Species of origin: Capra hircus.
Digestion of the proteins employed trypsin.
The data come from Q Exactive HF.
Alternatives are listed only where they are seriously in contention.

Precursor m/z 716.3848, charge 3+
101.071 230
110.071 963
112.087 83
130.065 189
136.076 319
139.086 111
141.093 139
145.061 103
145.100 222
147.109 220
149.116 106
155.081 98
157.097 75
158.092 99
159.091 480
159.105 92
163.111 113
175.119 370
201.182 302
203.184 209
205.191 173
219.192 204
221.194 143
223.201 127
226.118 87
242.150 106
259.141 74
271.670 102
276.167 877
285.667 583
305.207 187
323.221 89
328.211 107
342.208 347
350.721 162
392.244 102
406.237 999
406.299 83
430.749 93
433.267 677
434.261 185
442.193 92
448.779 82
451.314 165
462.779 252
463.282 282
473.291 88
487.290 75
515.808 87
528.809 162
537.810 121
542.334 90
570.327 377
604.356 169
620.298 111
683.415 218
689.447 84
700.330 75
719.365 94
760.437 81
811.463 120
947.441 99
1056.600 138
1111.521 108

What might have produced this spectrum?
[iTRAQ8plex]-QHLQLLYTEPGATDTR (99%)

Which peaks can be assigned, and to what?
175.119 → y_1
276.167 → y_2
620.298 → y_6
947.441 → y_9
433.267 → b_1
570.327 → b_2
285.667 → b_2(2+)
683.415 → b_3
342.208 → b_3(2+)
811.463 → b_4
406.237 → b_4(2+)
462.779 → b_5(2+)
158.092 → y_1-17
259.141 → y_2-17
700.330 → y_7-17
542.334 → a_2
155.081 → int(PG)
226.118 → int(PGA)
242.150 → int(LQ)
442.193 → int(PGATD)
101.071 → immonium Q
110.071 → immonium H
112.087 → immonium R-17
136.076 → immonium Y
463.282 → b_5(2+) 13C

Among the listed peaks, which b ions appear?
b1, b2, b3, b4 and b5.

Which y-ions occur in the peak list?
y1, y2, y6 and y9.

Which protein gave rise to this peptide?
Collagen alpha-1(XVIII) chain (A0A8C2NWS3), residues 377 to 392; the same sequence is also encoded elsewhere (other genes: 10).

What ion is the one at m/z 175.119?
The identity of the m/z 175.119 peak is y_1: the last residue (R), charge 1+.